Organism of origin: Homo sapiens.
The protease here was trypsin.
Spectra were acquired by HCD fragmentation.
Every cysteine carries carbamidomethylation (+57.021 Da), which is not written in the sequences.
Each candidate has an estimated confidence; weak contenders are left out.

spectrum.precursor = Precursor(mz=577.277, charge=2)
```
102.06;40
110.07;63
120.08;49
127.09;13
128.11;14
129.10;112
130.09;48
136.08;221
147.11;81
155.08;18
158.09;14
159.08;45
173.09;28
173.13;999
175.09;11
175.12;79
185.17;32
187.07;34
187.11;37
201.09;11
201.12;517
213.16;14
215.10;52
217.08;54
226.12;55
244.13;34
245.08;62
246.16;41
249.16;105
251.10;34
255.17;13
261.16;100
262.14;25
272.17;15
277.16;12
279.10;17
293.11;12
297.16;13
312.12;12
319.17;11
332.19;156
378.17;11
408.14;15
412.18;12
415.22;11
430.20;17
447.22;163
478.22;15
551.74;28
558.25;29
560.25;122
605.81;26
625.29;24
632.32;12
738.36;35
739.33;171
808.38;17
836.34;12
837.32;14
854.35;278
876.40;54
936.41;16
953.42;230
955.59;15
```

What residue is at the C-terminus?
K (lysine).

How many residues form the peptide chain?
10 residues in total.

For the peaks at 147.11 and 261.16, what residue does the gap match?
The peaks are 114.05 apart, matching asparagine (N) with residue mass 114.04.

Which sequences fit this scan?
SLVDYEN(deam)ANK
Posterior probability: 95%
Next best: none

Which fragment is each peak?
* 147.11 = y1
* 261.16 = y2
* 332.19 = y3
* 447.22 = y4
* 739.33 = y6
* 854.35 = y7
* 953.42 = y8
* 201.12 = b2
* 415.22 = b4
* 129.10 = y1-H2O
* 130.09 = y1-NH3
* 244.13 = y2-NH3
* 430.20 = y4-NH3
* 558.25 = y5-H2O
* 836.34 = y7-H2O
* 837.32 = y7-NH3
* 173.13 = a2
* 159.08 = int. N(deam)A-CO
* 185.17 = int. LV-CO
* 187.07 = int. N(deam)A
* 187.11 = int. VD-CO
* 213.16 = int. LV
* 215.10 = int. VD
* 217.08 = int. EN(deam)-CO
* 245.08 = int. EN(deam)
* 251.10 = int. DY-CO
* 279.10 = int. DY
* 293.11 = int. YE
* 378.17 = int. VDY
* 408.14 = int. DYE
* 102.06 = imm. E
* 136.08 = imm. Y

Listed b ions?
b2 and b4.

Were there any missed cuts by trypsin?
Missed sites: 0.

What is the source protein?
Sorting nexin-6 (SNX6, Q9UNH7), residues 316 to 325.